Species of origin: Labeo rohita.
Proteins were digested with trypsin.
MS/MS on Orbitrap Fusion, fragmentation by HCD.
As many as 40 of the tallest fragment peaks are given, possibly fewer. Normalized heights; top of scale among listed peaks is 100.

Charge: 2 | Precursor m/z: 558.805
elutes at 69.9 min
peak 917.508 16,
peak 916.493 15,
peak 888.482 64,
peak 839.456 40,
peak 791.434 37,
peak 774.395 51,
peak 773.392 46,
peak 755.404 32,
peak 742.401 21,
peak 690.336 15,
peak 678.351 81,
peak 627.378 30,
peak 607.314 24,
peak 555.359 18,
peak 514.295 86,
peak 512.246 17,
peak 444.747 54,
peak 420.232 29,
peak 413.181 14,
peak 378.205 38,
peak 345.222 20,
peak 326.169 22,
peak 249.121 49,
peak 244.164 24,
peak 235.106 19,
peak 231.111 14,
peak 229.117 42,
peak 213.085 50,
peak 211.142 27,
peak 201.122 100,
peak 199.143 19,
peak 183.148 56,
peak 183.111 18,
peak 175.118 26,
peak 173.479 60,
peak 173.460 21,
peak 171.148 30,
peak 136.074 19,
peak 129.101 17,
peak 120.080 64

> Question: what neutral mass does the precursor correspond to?
That works out to 1115.595 Da: (m/z − 1.00728) × 2.

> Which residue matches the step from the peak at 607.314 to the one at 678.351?
The step is 71.037; alanine (A) has residue mass 71.037 and matches it.

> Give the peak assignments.
175.12 (y1+), 345.22 (y3+), 607.31 (y5+), 678.35 (y6+), 791.43 (y7+), 888.48 (y8+), 444.75 (y8++), 229.12 (b2+), 326.17 (b3+), 201.12 (a2+), 120.08 (F immonium)

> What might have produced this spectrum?
EVPLAFDGIR
Estimated confidence: confident, 99%
Other possibilities: none